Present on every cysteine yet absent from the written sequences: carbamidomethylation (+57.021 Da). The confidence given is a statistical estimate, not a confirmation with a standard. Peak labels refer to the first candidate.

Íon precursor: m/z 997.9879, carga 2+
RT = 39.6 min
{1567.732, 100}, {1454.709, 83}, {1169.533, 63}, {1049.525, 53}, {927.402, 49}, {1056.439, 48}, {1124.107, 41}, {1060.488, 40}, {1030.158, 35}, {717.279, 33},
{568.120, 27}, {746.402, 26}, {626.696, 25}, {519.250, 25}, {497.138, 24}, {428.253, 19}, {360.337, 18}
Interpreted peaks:
1567.732	y14
1169.533	y9
927.402	y7
1056.439	y8
519.250	y4
428.253	b4
Proposed peptide: QSLVNGGGIIETCFW[Dioxidation]PGK [less likely, 35%]

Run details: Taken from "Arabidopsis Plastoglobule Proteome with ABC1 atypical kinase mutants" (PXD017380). Biological source: Arabidopsis thaliana. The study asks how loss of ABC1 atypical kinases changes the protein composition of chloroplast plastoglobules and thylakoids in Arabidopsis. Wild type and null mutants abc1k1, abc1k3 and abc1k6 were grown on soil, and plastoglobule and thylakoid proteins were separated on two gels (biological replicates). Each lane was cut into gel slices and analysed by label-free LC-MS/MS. Sample details: strain: Col-0; time: 2.5 weeks growth; medium: soil, 16 hour photoperiod. Protein cleavage by trypsin. The instrument was Q Exactive.